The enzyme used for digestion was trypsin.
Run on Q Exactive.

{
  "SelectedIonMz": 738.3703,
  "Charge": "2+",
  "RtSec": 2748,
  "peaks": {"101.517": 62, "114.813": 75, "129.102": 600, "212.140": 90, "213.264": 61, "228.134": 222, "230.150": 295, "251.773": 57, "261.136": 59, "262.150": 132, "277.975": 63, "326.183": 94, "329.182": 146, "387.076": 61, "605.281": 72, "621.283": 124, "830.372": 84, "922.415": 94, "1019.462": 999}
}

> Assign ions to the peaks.
262.150 y2
621.283 y5
922.415 y8
1019.462 y9
228.134 b2
329.182 b3
212.140 int TK-H2O
230.150 int TK

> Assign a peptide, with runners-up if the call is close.
INTKPSVDTEESR
ID confidence: 0.99

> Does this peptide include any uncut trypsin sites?
None present.

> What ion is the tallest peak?
The peak at m/z 1019.462 is y9: the last 9 residues (PSVDTEESR), charge 1+.

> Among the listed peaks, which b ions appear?
b2 and b3.

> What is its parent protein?
Glutathione S-transferase (L490_2703, A0ABR4RJC6), residues 208 to 220.